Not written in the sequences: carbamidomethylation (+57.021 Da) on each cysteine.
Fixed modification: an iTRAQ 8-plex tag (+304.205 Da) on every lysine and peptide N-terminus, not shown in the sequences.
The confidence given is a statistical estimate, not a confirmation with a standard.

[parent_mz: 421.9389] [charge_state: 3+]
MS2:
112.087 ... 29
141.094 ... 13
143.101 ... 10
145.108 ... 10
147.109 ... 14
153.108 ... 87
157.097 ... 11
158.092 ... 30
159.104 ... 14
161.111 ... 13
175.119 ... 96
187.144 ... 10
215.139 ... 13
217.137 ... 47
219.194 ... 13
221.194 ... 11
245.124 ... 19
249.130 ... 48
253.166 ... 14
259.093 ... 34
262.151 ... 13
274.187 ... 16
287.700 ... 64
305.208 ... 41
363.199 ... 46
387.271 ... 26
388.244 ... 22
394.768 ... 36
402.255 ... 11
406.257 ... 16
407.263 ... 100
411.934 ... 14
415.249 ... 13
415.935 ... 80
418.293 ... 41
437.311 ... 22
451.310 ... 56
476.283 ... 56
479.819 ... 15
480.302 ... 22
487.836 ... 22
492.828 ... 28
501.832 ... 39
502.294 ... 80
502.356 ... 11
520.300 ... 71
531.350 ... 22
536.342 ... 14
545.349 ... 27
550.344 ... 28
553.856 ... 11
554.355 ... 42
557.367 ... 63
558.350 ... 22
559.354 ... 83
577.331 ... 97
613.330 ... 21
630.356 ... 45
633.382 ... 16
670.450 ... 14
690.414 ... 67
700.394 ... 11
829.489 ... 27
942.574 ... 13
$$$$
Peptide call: IRITLTSR
Confidence in the match: 99%
Modified residues: only the fixed ones; Monoisotopic mass: 1262.7977 Da; Precursor mass error: -2.3 ppm; Bonds covered: 7 of 7; Taxon: Phaeodactylum tricornutum; Order not fixed by the main ion series: none
Explained peaks: imm. R-NH3 at 112.087, y1-NH3 at 158.092, y1 at 175.119, IT-CO internal at 187.144, IT internal at 215.139, y2-NH3 at 245.124, y2 at 262.151, b2^2+ at 287.700, y3 at 363.199, b4^2+ at 394.768, y7-NH3^2+ at 415.249, parent-H2O^3+ at 415.935, b1 at 418.293, b5^2+ at 451.310, y4 at 476.283, b6-H2O^2+ at 492.828, b6^2+ at 501.832, b7-H2O^2+ at 536.342, b7^2+ at 545.349, b2-NH3 at 557.367, y5 at 577.331, b3-NH3 at 670.450, y6 at 690.414, y7-NH3 at 829.489

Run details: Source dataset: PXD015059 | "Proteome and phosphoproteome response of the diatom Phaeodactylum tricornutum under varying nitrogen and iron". Species sampled: Phaeodactylum tricornutum. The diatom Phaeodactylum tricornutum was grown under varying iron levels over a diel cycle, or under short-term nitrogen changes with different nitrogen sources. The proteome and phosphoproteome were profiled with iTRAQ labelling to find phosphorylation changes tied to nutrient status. Experimental condition: material: cells. Proteins were subjected to digestion with trypsin. Spectra were acquired on LTQ Orbitrap Velos.